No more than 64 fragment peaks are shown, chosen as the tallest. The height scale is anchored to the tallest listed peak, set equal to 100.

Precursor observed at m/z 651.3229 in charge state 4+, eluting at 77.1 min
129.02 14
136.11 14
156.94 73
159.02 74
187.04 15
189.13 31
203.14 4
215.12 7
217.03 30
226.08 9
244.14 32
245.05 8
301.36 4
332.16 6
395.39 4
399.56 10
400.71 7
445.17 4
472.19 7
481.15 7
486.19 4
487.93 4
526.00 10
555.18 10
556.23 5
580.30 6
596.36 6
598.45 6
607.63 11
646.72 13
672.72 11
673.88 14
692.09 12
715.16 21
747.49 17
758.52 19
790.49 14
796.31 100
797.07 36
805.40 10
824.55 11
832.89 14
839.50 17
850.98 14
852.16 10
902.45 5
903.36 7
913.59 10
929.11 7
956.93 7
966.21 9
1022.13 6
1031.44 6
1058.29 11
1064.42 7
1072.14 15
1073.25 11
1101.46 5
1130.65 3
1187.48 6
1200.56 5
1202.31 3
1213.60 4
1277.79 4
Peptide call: SEDTAREIEQVMYHDWRLVPK (prob. 99%)
Modified residues: none | Precursor mass error: -0.8 ppm | Bonds covered: 13 of 20 | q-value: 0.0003 | Protein match: Small ribosomal subunit protein mS34 (Mrps34, Q9JIK9) | Protein's organism: Mus musculus | Observed mass: 2601.262 Da
Identified fragments: 129.02 y1-H2O, 136.11 immonium Y, 159.02 immonium W, 189.13 a2, 217.03 b2, 226.08 y2-H2O, 244.14 y2, 332.16 b3, 395.39 b7^2, 486.19 b5-H2O, 526.00 y8^2, 580.30 b10^2, 607.63 y9^2, 672.72 y10^2, 796.31 y19^3, 839.50 y20^3, 850.98 y13^2, 902.45 b8, 913.59 y7, 1031.44 b9, 1130.65 b18^2, 1213.60 y9

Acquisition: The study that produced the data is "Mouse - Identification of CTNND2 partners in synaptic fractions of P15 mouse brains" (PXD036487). The analysed material came from Mus musculus. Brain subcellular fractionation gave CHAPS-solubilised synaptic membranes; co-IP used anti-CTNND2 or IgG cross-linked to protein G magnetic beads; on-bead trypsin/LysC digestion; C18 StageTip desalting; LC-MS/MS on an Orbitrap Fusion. Sample details: strain: Swiss; material: brain synaptic membrane fraction; time: postnatal day 15. Protein digestion was performed with trypsin. The mass spectrometer used was Orbitrap Fusion, with HCD as the fragmentation method. Fragment masses are of low resolution, good to about 0.5 m/z.